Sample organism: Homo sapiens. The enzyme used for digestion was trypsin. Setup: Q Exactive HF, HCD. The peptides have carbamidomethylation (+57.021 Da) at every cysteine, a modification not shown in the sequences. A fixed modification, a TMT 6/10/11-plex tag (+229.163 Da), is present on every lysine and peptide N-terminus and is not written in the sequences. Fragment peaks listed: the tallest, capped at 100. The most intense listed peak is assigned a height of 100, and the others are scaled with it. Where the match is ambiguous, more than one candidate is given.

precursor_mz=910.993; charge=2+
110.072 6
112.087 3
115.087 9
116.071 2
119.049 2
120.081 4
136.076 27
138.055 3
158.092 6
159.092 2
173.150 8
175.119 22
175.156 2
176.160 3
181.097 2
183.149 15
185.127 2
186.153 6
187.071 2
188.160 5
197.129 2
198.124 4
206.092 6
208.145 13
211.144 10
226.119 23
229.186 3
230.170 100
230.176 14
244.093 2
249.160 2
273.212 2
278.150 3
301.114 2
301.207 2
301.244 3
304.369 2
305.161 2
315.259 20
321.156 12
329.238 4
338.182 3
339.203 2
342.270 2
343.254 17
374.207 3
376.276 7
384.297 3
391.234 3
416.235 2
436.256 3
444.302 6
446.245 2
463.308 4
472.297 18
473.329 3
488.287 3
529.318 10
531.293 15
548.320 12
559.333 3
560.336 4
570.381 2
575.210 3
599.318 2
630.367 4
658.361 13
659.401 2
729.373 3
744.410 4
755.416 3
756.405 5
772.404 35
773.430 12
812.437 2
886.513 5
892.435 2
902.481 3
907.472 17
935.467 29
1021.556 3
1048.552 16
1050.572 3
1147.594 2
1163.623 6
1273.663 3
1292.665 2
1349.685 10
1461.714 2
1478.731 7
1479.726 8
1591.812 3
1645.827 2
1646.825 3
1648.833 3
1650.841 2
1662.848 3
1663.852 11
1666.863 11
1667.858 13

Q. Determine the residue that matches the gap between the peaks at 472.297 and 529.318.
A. Delta = 57.021; match: glycine (G) (residue mass 57.021).

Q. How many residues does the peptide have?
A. 13 residues long.

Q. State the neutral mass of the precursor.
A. 1819.971 Da, which is the difference m/z − 1.00728 multiplied by 2.

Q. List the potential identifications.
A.
- IEGENYLPQPIYR (99%)

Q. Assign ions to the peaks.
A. 175.119 (y_1 +R); 338.182 (y_2 +Y); 548.320 (y_4 +PI); 773.430 (y_6 +PQ); 886.513 (y_7 +L); 1163.623 (y_9 +NY); 1292.665 (y_10 +E); 1349.685 (y_11 +G); 1478.731 (y_12 +E); 343.254 (b_1 +I); 472.297 (b_2 +E); 529.318 (b_3 +G); 658.361 (b_4 +E); 772.404 (b_5 +N); 935.467 (b_6 +Y); 1048.552 (b_7 +L); 1273.663 (b_9 +PQ); 158.092 (y_1-NH3); 321.156 (y_2-NH3); 531.293 (y_4-NH3); 756.405 (y_6-NH3); 315.259 (a_1); 444.302 (a_2); 630.367 (a_4); 744.410 (a_5); 907.472 (a_6); 902.481 (precursor-NH3++); 183.149 (LP-CO internal); 187.071 (EG internal); 198.124 (PQ-CO internal); 211.144 (LP internal); 226.119 (PQ internal); 244.093 (EN internal); 301.114 (GEN internal); 339.203 (LPQ internal); 374.207 (YLP internal); 436.256 (LPQP internal); 599.318 (PQPIY internal); 112.087 (immonium R-NH3); 136.076 (immonium Y); 230.170 (intact tag); 1479.726 (y_12 isotope)